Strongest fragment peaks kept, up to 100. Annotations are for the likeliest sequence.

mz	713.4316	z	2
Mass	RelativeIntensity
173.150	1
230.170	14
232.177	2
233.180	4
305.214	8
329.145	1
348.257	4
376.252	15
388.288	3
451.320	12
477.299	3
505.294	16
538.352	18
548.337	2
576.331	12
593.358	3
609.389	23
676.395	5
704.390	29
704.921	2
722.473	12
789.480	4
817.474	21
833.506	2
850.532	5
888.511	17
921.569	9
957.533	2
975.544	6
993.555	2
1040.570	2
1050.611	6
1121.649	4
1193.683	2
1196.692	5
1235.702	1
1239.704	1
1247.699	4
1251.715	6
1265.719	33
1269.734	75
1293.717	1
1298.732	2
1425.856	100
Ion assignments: y1 +K[+304.2071] at 451.320; y2 +S at 538.352; y3 +A at 609.389; y4 +I at 722.473; y5 +Q at 850.532; y6 +A at 921.569; y7 +E at 1050.611; b1 +[+304.2071]-A at 376.252; b2 +E at 505.294; b3 +A at 576.331; b4 +Q at 704.390; b5 +I at 817.474; b6 +A at 888.511; b7 +S at 975.544; y5-NH3 at 833.506; b7-H2O at 957.533; a1 at 348.257; a2 at 477.299; a3 at 548.337; a4 at 676.395; a5 at 789.480; precursor-NH3^2 at 704.921; precursor at 1425.856; internal EAQ at 329.145; cleaved tag at 305.214
Proposed sequence: [+304.2071]-AEAQIASK[+304.2071]
How sure: 99%
Modified residues: a TMTpro tag on the N-terminus and a TMTpro tag on K8
Molecular formula: C50[13C]14H110N12[15N]4O19
Cleavages seen: 7 of 7
Source protein: Aspartate aminotransferase (GOT2, A0A9F2R7H5)
Location: 77-84
Organism: Python bivittatus
Measured neutral mass: 1424.849 Da

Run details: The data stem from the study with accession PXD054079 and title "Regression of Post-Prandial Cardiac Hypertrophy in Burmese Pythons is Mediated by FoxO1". Sample from Python bivittatus. The sample: material: heart ventricle tissue; mixed: pooled feeding timepoints (TMT multiplex). Peptides were generated by digestion with trypsin. Measured on Q Exactive HF-X. The peak lists were processed by MaxQuant, which moves fragments of known charge to their 1+ m/z.